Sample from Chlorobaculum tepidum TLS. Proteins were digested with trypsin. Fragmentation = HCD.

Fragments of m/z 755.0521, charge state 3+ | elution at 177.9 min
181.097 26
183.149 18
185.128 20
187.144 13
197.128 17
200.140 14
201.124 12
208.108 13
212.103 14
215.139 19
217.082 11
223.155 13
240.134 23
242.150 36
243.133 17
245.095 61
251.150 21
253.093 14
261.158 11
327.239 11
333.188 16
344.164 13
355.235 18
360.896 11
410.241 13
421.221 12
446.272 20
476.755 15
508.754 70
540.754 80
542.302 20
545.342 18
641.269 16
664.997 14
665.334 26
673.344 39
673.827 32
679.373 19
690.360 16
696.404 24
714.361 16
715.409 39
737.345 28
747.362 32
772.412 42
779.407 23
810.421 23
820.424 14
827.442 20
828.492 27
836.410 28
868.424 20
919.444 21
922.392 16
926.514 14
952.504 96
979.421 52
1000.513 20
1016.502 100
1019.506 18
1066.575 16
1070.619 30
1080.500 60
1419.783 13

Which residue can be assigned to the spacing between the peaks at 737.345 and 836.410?
Difference 99.065, in line with valine (V) (residue mass 99.068).

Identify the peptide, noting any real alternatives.
LAGLLNNMVASVPM(+15.99)VMNAVM(+15.99)R
Certainty: very likely
Next best: LAGLLNNMVASVPM(+15.99)VM(+15.99)NAVMR [long shot]
The doubt is over which residue is modified.

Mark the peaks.
1016.502 y9-CH4SO, 540.754 y9²⁺, 508.754 y9-CH4SO²⁺, 1080.500 y9, 772.412 y7-CH4SO, 673.344 y6-CH4SO, 242.150 b3, 836.410 y7, 737.345 y6, 696.404 b7, 810.421 b8-NH3, 919.444 y8-CH4SO, 185.128 b2, 827.442 b8, 542.302 y5-CH4SO, 679.373 b7-NH3, 355.235 b4, 1066.575 b11-H2O, 926.514 b9, 344.164 internal-VPM(+15.99), 421.221 y3, 327.239 a4

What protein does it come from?
Large ribosomal subunit protein uL10 (rplJ, Q8KG17), residues 139 to 159.